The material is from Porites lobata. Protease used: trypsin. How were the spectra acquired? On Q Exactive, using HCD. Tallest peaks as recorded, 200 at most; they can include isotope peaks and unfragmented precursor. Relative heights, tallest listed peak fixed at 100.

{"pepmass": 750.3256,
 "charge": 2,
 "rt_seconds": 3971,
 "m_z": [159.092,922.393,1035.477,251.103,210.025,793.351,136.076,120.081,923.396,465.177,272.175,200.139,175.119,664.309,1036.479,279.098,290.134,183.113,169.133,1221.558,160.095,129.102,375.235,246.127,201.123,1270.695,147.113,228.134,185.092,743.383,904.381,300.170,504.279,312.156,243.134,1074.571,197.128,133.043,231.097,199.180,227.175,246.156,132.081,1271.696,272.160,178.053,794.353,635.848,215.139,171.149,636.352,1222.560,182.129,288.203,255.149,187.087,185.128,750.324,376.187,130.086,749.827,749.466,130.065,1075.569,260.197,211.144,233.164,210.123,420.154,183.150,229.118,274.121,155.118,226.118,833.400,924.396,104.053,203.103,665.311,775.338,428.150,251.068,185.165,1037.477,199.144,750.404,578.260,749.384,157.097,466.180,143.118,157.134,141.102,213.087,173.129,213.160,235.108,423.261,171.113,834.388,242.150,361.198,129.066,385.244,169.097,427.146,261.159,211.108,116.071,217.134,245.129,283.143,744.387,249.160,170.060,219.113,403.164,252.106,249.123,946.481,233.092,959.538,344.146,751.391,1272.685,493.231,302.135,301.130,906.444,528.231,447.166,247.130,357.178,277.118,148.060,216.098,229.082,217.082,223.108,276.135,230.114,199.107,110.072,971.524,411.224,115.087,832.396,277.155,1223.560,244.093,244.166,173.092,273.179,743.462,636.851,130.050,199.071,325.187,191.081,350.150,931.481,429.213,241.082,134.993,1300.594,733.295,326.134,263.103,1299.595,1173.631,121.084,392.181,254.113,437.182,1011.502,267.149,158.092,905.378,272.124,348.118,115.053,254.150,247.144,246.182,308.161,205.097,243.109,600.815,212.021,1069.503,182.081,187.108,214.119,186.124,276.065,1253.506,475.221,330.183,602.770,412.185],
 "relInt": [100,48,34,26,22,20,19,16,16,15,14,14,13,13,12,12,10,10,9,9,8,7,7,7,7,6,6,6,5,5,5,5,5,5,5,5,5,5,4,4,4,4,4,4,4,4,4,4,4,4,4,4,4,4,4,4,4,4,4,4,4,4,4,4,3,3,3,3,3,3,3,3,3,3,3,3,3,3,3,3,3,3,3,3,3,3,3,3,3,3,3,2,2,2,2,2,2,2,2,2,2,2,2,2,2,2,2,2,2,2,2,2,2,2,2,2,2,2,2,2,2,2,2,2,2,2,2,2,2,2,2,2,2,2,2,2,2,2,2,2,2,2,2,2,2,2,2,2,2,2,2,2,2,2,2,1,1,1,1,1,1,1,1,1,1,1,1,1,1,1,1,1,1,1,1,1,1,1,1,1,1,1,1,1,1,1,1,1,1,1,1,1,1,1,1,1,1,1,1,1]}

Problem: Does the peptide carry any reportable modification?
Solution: Yes, the peptide has carbamidomethylation on C7.

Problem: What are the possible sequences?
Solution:
1. DYWLEEC(+57.02)ESLR (very high)

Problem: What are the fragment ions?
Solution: 175.119 -> y1, 288.203 -> y2, 375.235 -> y3, 504.279 -> y4, 664.309 -> y5, 793.351 -> y6, 922.393 -> y7, 1035.477 -> y8, 1221.558 -> y9, 279.098 -> b2, 465.177 -> b3, 578.260 -> b4, 158.092 -> y1-17, 775.338 -> y6-18, 904.381 -> y7-18, 602.770 -> y9-17^2+, 447.166 -> b3-18, 251.103 -> a2, 437.182 -> a3, 750.324 -> parent^2+, 173.129 -> int. SL-28, 183.113 -> int. SL-18, 199.071 -> int. ES-18, 201.123 -> int. SL, 215.139 -> int. LE-28, 217.082 -> int. ES, 243.134 -> int. LE, 272.175 -> int. WL-28, 300.170 -> int. WL, 350.150 -> int. YW, 429.213 -> int. WLE, 133.043 -> immonium C(cam), 136.076 -> immonium Y, 159.092 -> immonium W, 160.095 -> immonium W 13C, 252.106 -> a2 13C, 273.179 -> int. WL-28 13C, 466.180 -> b3 13C, 665.311 -> y5 13C, 794.353 -> y6 13C, 905.378 -> y7-18 13C, 923.396 -> y7 13C, 924.396 -> y7 13C2, 1036.479 -> y8 13C, 1037.477 -> y8 13C2, 1222.560 -> y9 13C, 1223.560 -> y9 13C2

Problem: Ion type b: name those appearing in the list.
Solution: b2, b3 and b4.

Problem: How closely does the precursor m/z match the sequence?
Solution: The calculated m/z is 750.3272, so the error is -2.1 ppm.

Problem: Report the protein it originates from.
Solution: phosphoenolpyruvate carboxykinase (GTP) (PLOB_00004381, A0ABN8QBF0), residues 587 to 597.